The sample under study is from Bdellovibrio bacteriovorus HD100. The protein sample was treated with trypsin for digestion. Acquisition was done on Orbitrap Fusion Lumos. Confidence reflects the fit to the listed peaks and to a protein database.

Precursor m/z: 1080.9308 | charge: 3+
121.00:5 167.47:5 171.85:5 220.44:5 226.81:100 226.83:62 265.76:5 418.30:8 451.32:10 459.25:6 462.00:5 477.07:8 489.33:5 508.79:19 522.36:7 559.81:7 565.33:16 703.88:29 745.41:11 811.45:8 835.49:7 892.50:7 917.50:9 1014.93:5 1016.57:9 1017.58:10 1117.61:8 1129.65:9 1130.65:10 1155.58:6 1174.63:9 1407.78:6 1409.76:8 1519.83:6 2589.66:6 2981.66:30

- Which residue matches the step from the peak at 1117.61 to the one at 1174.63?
  The match is glycine (G): gap 57.02, residue mass 57.02.

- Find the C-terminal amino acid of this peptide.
  K = lysine.

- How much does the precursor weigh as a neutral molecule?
  That works out to 3239.771 Da: (m/z − 1.00728) × 3.

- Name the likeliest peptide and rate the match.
  [TMTpro]-LAANQDVLNYLTLVAYGPQGPSEAK[TMTpro]
Confidence: 0.99

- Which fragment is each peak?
  745.41 -> y12-H2O^2, 1130.65 -> b8+i, 1017.58 -> b7+i, 451.32 -> y1, 1174.63 -> y9, 1016.57 -> b7, 917.50 -> b6, 1129.65 -> b8, 1117.61 -> y8, 418.30 -> b1, 522.36 -> y2, 892.50 -> y6, 835.49 -> y5, 1519.83 -> b11, 489.33 -> b2

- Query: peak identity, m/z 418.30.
  Peak at m/z 418.30, assigned b1: the first residue (L), charge 1+.

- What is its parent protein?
  Transglycosylase SLT domain-containing protein (Bd1830, Q6MM18), residues 328 to 352.

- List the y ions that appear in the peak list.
  y1, y2, y5, y6, y8 and y9.